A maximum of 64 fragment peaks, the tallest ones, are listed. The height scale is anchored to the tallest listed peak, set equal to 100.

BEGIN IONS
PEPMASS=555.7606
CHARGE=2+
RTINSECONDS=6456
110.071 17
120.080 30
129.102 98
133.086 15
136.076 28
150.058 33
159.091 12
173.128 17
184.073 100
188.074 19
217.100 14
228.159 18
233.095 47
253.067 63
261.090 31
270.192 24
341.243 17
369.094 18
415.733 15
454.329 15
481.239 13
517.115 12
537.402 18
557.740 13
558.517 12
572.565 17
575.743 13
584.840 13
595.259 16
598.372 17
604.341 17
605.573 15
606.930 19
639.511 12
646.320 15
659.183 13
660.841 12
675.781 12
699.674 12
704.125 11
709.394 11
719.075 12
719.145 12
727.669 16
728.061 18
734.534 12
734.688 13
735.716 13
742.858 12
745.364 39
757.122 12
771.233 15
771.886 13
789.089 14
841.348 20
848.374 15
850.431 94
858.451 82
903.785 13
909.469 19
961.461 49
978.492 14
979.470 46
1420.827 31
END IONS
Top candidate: MEGKWLLCM - very strong
Elemental formula: C49H79N11O12S3
Share of listed intensity explained: 34%
Source protein: Calnexin (CANX, P27824)
Position in protein: 1-9
Species: Homo sapiens
Stretches of unproven order: G3-L6
Peaks accounted for:
150.06 y1
159.09 imm(W)
233.10 a2
253.07 y2
261.09 b2
481.24 b8(2+)
745.36 b6
850.43 y7
858.45 b7
961.46 b8
979.47 y8

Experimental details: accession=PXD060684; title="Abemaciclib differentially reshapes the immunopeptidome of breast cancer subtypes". The sample was obtained from Homo sapiens. Sample conditions: strain: CAMA-1; material: cell line; health: breast adenocarcinoma (HR+); treatment: abemaciclib. Digestion protocol: none (no protease). Source instrument: LTQ FT.